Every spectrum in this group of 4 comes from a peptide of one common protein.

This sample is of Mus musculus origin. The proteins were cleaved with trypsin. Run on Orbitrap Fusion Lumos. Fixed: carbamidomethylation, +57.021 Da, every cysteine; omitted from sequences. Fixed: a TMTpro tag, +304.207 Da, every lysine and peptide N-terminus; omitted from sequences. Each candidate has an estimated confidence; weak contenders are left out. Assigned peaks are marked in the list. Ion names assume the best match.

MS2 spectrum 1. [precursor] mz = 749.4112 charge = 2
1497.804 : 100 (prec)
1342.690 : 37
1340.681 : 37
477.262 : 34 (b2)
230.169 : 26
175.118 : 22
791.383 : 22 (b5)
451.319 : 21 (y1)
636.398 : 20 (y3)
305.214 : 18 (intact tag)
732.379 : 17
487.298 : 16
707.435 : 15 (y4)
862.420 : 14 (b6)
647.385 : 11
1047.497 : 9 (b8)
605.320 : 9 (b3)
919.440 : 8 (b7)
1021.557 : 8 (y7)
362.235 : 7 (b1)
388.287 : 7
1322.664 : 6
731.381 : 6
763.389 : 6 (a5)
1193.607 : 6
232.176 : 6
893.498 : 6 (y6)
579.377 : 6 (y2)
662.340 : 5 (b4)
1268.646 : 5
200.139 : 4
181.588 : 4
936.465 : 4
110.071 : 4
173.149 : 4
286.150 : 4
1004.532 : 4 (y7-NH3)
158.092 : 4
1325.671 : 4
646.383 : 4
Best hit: GDQGEAGQK (confident, 99%)

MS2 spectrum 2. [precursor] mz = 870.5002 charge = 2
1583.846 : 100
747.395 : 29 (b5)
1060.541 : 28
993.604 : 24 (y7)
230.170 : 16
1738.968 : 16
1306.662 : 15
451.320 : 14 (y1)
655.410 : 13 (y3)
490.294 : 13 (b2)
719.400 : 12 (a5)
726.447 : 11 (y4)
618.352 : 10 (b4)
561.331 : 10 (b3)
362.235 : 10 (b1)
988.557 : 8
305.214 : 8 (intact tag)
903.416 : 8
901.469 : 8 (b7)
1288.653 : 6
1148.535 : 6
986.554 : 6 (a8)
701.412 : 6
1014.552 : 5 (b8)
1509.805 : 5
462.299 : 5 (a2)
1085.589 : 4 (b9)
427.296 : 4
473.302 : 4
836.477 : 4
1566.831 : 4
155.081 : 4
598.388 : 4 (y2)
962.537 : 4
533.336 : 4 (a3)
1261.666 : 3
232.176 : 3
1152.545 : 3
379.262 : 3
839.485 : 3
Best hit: GQAGEPGIAGFK (confident, 99%)

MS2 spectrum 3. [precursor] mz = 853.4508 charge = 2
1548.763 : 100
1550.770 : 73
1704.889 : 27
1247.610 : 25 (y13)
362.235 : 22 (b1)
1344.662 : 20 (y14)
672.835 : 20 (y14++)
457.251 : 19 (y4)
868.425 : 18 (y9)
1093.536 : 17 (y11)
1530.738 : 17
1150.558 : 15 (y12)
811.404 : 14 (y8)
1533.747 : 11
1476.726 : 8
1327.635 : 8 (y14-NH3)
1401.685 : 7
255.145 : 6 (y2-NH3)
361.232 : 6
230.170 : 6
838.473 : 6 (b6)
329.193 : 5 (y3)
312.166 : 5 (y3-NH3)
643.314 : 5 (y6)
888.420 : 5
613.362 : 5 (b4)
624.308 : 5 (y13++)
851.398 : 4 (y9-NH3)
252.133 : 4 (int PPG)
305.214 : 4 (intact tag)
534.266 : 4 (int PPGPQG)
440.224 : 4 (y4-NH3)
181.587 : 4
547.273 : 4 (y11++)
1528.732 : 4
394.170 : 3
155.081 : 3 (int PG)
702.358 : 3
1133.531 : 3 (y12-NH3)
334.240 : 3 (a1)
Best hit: GPPGPQGPAGEQGPR (confident, 99%)

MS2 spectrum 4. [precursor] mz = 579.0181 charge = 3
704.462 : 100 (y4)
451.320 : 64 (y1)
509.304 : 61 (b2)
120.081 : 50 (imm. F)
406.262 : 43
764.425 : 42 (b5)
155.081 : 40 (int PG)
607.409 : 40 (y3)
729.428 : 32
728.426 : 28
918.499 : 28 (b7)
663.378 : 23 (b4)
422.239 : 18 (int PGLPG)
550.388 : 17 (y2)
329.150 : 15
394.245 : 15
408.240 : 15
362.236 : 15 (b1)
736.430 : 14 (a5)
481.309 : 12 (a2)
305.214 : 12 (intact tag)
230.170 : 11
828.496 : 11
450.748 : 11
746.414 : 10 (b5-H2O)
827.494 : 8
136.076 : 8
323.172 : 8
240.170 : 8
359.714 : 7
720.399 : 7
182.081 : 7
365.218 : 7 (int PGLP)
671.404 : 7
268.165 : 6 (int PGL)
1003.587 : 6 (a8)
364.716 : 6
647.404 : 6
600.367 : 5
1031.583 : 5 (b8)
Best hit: GFPGTPGLPGVK (confident, 99%)

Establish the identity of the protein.
Collagen alpha-1(II) chain (Col2a1, P28481).

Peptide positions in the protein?
GPPGPQGPAGEQGPR (119-133), GFPGTPGLPGVK (276-287), GQAGEPGIAGFK (453-464), GDQGEAGQK (849-857).

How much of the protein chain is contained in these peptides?
The sequence coverage is 48 of 1487 residues, equal to 3%.